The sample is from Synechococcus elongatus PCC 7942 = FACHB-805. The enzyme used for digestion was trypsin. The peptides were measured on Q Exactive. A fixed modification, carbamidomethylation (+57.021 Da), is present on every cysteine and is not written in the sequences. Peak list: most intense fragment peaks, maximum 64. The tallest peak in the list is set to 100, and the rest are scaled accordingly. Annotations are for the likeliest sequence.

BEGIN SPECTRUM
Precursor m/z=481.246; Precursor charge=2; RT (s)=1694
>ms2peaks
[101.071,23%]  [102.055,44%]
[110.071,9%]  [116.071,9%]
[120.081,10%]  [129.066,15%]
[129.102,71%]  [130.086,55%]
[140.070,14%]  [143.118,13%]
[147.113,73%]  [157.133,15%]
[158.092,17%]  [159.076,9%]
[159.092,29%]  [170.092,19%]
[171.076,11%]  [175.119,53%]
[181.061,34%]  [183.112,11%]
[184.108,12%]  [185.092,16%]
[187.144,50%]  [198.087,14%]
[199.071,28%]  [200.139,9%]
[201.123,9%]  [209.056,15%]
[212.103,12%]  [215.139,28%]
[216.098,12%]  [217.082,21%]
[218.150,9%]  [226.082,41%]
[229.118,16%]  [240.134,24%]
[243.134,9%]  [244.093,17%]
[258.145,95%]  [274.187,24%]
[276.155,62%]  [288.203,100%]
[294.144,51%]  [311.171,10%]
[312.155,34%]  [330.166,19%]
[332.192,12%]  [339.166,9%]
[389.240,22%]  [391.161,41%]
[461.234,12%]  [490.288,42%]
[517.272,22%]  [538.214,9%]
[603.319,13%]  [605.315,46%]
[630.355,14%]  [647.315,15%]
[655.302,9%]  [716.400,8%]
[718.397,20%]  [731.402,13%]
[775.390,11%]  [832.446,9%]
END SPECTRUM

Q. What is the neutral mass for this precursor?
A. 960.477 Da, found by subtracting 1.00728 from the m/z and multiplying the difference by 2.

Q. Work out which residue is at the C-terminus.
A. Lysine (K).

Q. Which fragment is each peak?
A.
  147.113 y1
  276.155 y2
  389.240 y3
  490.288 y4
  605.315 y5
  718.397 y6
  832.446 y7
  244.093 b2
  129.102 y1-18
  130.086 y1-17
  258.145 y2-18
  226.082 b2-18
  339.166 b3-18
  102.055 a1
  216.098 a2
  312.155 internal-LDT-18
  330.166 internal-LDT

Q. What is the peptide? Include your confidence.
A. ENLDTIEK
Match confidence: high